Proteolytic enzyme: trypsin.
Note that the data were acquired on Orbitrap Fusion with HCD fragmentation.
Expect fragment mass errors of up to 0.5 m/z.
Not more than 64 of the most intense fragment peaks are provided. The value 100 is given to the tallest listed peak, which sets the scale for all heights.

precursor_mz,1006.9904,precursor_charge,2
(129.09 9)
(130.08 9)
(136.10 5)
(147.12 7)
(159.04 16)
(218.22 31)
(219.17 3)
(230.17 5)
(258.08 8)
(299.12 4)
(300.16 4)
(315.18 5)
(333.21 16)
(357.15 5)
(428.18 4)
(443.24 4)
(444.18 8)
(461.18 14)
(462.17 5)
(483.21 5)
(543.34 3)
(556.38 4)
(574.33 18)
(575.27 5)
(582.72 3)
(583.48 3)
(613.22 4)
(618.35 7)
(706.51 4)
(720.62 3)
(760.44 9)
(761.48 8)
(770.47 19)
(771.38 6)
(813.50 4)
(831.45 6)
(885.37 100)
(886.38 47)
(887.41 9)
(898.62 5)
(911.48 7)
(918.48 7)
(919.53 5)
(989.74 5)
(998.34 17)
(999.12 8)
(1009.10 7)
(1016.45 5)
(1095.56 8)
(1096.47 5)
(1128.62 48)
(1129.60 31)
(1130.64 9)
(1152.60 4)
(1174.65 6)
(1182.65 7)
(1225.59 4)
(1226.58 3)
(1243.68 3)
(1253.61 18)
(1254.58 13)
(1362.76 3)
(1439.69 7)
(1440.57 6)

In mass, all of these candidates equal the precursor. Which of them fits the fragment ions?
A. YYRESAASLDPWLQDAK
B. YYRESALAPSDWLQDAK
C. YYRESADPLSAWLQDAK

C: YYRESADPLSAWLQDAK.

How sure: 99%
Fragment annotation: y1-H2O at 129.09 | y1 at 147.12 | immonium W at 159.04 | y2 at 218.22 | a2 at 299.12 | y3-H2O at 315.18 | y3 at 333.21 | y4-H2O at 443.24 | y4-NH3 at 444.18 | y4 at 461.18 | y4+i at 462.17 | b3 at 483.21 | y5-H2O at 556.38 | y5 at 574.33 | y5+i at 575.27 | y6 at 760.44 | b6 at 770.47 | b6+i at 771.38 | y7-H2O at 813.50 | y7 at 831.45 | b7 at 885.37 | b7+i at 886.38 | y8 at 918.48 | p-H2O(2+) at 998.34 | b9 at 1095.56 | b9+i at 1096.47 | y10 at 1128.62 | y10+i at 1129.60 | b10 at 1182.65 | y11 at 1243.68 | b11 at 1253.61 | b11+i at 1254.58 | b12 at 1439.69 | b12+i at 1440.57